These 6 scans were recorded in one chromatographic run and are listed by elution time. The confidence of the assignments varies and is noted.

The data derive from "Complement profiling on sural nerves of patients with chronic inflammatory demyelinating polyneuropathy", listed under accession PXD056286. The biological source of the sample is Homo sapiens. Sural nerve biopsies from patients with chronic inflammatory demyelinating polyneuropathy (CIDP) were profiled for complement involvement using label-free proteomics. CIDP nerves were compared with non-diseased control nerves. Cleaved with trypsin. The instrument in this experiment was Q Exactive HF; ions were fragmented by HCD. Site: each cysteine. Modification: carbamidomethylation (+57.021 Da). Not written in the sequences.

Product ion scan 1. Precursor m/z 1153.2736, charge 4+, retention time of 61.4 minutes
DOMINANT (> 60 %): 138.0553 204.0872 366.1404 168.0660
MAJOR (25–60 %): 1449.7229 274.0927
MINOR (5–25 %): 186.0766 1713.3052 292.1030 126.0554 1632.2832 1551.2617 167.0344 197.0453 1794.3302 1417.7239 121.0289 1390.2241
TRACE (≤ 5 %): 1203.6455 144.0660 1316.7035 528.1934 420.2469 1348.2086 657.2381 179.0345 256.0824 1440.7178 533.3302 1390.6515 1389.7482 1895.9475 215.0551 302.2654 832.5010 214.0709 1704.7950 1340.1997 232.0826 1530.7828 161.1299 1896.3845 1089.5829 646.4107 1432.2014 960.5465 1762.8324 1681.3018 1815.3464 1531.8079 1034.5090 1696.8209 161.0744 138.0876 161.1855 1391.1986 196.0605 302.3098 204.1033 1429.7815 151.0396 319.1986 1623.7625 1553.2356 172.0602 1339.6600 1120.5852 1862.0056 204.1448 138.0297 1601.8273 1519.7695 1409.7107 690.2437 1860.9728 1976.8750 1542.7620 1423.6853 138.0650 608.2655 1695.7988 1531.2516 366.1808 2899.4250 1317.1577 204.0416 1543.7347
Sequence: M[Oxidation]VSHHN[Glycan:HexNAc4Hex5NeuAc1]LTTGATLINEQWLLTTAK selected as M+1
Estimated probability: 90%
Other contenders: nothing close
Modified residues: oxidation on M1 and an N-glycan of composition HexNAc4Hex5NeuAc1 on N6 | Formula: C191H310N38O90S | Share of listed intensity explained: 80% | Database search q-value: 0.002
Ion assignments: {"ox HexNAc fragment": 138.0553, "ox HexNAc fragment": 144.0660, "ox HexNAc-2H2O": 168.0660, "ox HexNAc-H2O": 186.0766, "ox HexNAc": 204.0872, "ox NeuAc-H2O": 274.0927, "ox NeuAc": 292.1030, "y3": 319.1986, "ox HexHexNAc": 366.1404, "y4": 420.2469, "ox Hex2HexNAc": 528.1934, "y5": 533.3302, "b5": 608.2655, "y6": 646.4107, "ox HexHexNAcNeuAc": 657.2381, "y7": 832.5010, "y8": 960.5465, "Y2^3": 1034.5090, "y9": 1089.5829, "y10": 1203.6455, "y11": 1316.7035, "Y0^2": 1348.2086, "y12": 1429.7815, "Y1^2": 1449.7229, "Y2^2": 1551.2617, "Y3^2": 1632.2832, "Y4^2": 1713.3052, "Y5^2": 1794.3302, "y17": 1860.9728}

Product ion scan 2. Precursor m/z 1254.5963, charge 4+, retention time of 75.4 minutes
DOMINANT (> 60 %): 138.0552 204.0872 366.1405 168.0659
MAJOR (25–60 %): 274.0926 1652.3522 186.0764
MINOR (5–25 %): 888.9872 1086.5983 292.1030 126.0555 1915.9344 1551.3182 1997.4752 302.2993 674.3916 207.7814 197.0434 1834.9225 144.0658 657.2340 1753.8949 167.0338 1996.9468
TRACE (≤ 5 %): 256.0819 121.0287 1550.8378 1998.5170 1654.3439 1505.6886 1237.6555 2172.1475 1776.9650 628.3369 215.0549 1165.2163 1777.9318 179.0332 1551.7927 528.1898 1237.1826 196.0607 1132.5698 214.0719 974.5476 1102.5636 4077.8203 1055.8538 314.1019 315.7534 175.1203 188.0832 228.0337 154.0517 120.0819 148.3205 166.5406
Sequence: no peptide assigned

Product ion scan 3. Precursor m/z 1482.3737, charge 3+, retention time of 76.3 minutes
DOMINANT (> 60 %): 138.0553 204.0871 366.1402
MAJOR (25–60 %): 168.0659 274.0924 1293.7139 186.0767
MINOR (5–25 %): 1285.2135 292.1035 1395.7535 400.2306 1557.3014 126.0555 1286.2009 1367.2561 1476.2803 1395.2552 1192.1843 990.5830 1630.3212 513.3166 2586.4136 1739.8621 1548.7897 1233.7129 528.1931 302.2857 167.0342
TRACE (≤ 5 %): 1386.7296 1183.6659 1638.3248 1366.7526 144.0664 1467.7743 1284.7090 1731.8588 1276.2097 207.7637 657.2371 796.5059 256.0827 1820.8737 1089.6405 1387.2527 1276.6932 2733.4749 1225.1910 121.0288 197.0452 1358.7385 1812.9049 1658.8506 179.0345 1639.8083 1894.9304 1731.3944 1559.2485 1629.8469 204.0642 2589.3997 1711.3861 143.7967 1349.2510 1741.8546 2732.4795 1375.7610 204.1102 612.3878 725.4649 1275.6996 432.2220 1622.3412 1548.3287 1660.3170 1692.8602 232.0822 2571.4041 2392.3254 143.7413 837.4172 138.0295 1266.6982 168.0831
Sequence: QLINALQIN[Glycan:HexNAc4Hex5Fuc1NeuAc1]NTAVGHALVLPAGR selected as M+2
Estimated probability: 90%
Other contenders: nothing close
Modified residues: an N-glycan of composition HexNAc4Hex5Fuc1NeuAc1 on N9 | Formula: C184H308N38O87 | Share of listed intensity explained: 78% | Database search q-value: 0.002 | Protein: Collagen alpha-3(VI) chain (COL6A3, P12111) | Residues: 2550-2572 | Organism: Homo sapiens
Ion assignments: {"ox HexNAc fragment": 138.0553, "ox HexNAc fragment": 144.0664, "ox HexNAc-2H2O": 168.0659, "ox HexNAc-H2O": 186.0767, "ox HexNAc": 204.0871, "ox NeuAc-H2O": 274.0924, "ox NeuAc": 292.1035, "ox HexHexNAc": 366.1402, "y4": 400.2306, "y5": 513.3166, "ox Hex2HexNAc": 528.1931, "y6": 612.3878, "ox HexHexNAcNeuAc": 657.2371, "y7": 725.4649, "y8": 796.5059, "y10": 990.5830, "y11": 1089.6405, "Y0^2": 1192.1843, "b12-H2O": 1276.6932, "Y1^2": 1293.7139, "y14-NH3": 1358.7385, "Y1+Fuc^2": 1366.7526, "Y1+Fuc^2 iso1": 1367.2561, "y14": 1375.7610, "Y2^2": 1395.2552, "Y2^2 iso1": 1395.7535, "Y3^2": 1476.2803, "Y4^2": 1557.3014, "Y5^2": 1638.3248, "Y1": 2586.4136, "Y1+Fuc": 2732.4795, "Y1+Fuc iso1": 2733.4749}

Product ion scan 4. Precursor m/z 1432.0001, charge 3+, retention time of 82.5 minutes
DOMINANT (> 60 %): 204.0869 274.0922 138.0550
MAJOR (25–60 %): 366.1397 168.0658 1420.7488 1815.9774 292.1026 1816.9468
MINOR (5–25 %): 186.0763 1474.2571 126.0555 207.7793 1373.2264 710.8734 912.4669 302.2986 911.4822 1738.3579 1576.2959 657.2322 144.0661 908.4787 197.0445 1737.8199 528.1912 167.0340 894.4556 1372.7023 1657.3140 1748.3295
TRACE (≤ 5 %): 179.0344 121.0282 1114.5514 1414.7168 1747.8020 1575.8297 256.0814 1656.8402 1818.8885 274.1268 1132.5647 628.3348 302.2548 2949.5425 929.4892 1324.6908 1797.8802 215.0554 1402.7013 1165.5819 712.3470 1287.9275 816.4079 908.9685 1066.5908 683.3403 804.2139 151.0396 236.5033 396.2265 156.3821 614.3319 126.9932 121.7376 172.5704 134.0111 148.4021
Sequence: IADTN[Glycan:HexNAc3Hex4NeuAc1]ITSIPQGLPPSLTELHLDGNK selected as M+1
Estimated probability: 90%
Other contenders: nothing close
Modified residues: an N-glycan of composition HexNAc3Hex4NeuAc1 on N5 | Formula: C179H294N36O84 | Share of listed intensity explained: 76% | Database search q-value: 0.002 | Protein: Decorin (DCN, P07585) | Residues: 207-232 | Organism: Homo sapiens
Ion assignments: {"ox HexNAc fragment": 138.0550, "ox HexNAc fragment": 144.0661, "ox HexNAc-2H2O": 168.0658, "ox HexNAc-H2O": 186.0763, "ox HexNAc": 204.0869, "ox NeuAc-H2O": 274.0922, "ox NeuAc": 292.1026, "ox HexHexNAc": 366.1397, "internal IPQG": 396.2265, "ox Hex2HexNAc": 528.1912, "b6": 628.3348, "ox HexHexNAcNeuAc": 657.2322, "y6": 683.3403, "y13^2": 710.8734, "b7-NH3": 712.3470, "b8": 816.4079, "y17^2": 908.4787, "b9-H2O": 911.4822, "b9-NH3": 912.4669, "b9": 929.4892, "b13": 1324.6908, "Y0^2": 1372.7023, "y13": 1420.7488, "Y1^2": 1474.2571, "Y2^2": 1575.8297, "Y3^2": 1656.8402, "y17": 1815.9774, "Y5^2": 1818.8885}

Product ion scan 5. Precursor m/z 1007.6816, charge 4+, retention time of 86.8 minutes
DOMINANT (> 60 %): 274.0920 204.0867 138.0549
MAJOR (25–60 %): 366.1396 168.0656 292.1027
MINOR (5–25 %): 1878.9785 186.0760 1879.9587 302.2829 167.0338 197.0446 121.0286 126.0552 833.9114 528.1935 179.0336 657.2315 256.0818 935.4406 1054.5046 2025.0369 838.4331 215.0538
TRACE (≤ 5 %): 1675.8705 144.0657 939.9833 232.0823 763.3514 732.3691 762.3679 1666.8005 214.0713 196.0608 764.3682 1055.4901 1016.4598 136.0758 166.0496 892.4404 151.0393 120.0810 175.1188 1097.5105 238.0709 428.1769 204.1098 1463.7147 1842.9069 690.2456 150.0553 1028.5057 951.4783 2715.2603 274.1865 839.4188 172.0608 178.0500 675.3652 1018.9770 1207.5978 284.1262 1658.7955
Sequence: VLPVN[Glycan:HexNAc4Hex5Fuc1NeuAc2]VTDYCQLVR selected as M+1
Estimated probability: 90%
Other contenders: nothing close
Modified residues: an N-glycan of composition HexNAc4Hex5Fuc1NeuAc2 on N5 | Formula: C164H268N26O87S | Share of listed intensity explained: 73% | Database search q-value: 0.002 | Protein: Fibrillin-1 (FBN1, P35555) | Residues: 444-457 | Organism: Homo sapiens
Ion assignments: {"Imm-Y": 136.0758, "ox HexNAc fragment": 138.0549, "ox HexNAc fragment": 144.0657, "ox HexNAc-2H2O": 168.0656, "y1": 175.1188, "ox HexNAc-H2O": 186.0760, "ox HexNAc": 204.0867, "ox NeuAc-H2O": 274.0920, "y2": 274.1865, "ox NeuAc": 292.1027, "ox HexHexNAc": 366.1396, "ox Hex2HexNAc": 528.1935, "ox HexHexNAcNeuAc": 657.2315, "y5": 675.3652, "y12^2": 732.3691, "y6": 838.4331, "y7-H2O": 935.4406, "Y1^2": 939.9833, "y8": 1054.5046, "y12": 1463.7147, "Y0": 1675.8705, "Y1": 1878.9785, "Y1+Fuc": 2025.0369}

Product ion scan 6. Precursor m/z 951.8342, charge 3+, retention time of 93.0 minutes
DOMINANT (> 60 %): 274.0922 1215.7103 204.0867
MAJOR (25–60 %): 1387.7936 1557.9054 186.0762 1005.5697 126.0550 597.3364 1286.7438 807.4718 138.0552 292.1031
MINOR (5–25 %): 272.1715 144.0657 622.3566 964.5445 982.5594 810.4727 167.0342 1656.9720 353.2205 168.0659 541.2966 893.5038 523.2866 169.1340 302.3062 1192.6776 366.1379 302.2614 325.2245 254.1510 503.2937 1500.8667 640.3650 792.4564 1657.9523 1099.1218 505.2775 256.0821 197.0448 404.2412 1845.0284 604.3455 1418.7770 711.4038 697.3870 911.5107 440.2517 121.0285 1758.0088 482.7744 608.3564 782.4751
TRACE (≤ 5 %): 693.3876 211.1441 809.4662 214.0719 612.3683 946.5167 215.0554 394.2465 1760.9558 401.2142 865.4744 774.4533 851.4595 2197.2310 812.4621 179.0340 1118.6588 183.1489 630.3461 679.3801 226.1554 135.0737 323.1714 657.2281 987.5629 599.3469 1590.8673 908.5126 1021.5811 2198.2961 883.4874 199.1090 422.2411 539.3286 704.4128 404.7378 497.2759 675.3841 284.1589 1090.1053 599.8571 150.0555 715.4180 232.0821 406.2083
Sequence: VGPVSTVGITAPLPTPLPVEPR with O-linked sugar of composition HexNAc1Hex1NeuAc1 (+656.228 Da); the site is not settled
Estimated probability: 90%
Other contenders: nothing close
Ion assignments: {"ox HexNAc fragment": 138.0552, "ox HexNAc fragment": 144.0657, "ox HexNAc-2H2O": 168.0659, "internal PL-CO": 183.1489, "ox HexNAc-H2O": 186.0762, "internal PT": 199.1090, "ox HexNAc": 204.0867, "internal PL": 211.1441, "a3": 226.1554, "b3": 254.1510, "y2": 272.1715, "ox NeuAc-H2O": 274.0922, "internal PVS": 284.1589, "ox NeuAc": 292.1031, "a4": 325.2245, "b4": 353.2205, "ox HexHexNAc": 366.1379, "y3": 401.2142, "y7^2": 404.2412, "b5-H2O": 422.2411, "b5": 440.2517, "y9^2": 503.2937, "b6-H2O": 523.2866, "b6": 541.2966, "y5": 597.3364, "y11-H2O^2": 599.3469, "y11^2": 608.3564, "a7": 612.3683, "b7-H2O": 622.3566, "b7": 640.3650, "ox HexHexNAcNeuAc": 657.2281, "b8-H2O": 679.3801, "y6-NH3": 693.3876, "b8": 697.3870, "a9": 782.4751, "b9-H2O": 792.4564, "y7": 807.4718, "b9": 810.4727, "b10-H2O": 893.5038, "y8": 908.5126, "b10": 911.5107, "b11-H2O": 964.5445, "b11": 982.5594, "y9-H2O": 987.5629, "y9": 1005.5697, "Y0^2": 1099.1218, "y10": 1118.6588, "b13": 1192.6776, "y11": 1215.7103, "y12": 1286.7438, "y13": 1387.7936, "y14": 1500.8667, "y15": 1557.9054, "y16": 1656.9720, "y17": 1758.0088, "y18": 1845.0284, "Y0": 2197.2310}